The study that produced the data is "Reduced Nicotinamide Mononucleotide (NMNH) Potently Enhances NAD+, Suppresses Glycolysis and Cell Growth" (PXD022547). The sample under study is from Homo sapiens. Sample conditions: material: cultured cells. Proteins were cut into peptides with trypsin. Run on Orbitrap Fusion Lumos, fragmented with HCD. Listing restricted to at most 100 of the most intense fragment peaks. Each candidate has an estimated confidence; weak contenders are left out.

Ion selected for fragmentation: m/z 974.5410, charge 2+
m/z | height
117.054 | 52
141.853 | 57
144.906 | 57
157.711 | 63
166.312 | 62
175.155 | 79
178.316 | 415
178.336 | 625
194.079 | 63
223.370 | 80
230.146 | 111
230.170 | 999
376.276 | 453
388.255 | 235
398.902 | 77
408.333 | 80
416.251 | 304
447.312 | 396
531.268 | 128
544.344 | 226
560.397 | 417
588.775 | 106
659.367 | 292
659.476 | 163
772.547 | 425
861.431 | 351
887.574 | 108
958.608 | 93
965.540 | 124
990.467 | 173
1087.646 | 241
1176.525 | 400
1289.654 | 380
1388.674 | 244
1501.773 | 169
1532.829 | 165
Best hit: WK(+229.16)DSDEADLVLAK(+229.16) (high, 98%)
PTMs: a TMT 6/10/11-plex tag on K2 and a TMT 6/10/11-plex tag on K13 | Theoretical neutral mass: 1947.0719 Da | Error: -2.3 ppm | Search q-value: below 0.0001 | Protein's organism: Homo sapiens | Residues the ladder does not order: W1-K2, S4-D5
Marked peaks:
230.170: cleaved tag
376.276: y1
447.312: y2
531.268: b7++
544.344: b2
560.397: y3
588.775: b8++
659.367: b3
659.476: y4
772.547: y5
861.431: b5
887.574: y6
958.608: y7
965.540: precursor-H2O++
990.467: b6
1087.646: y8
1176.525: b8
1388.674: b10
1501.773: b11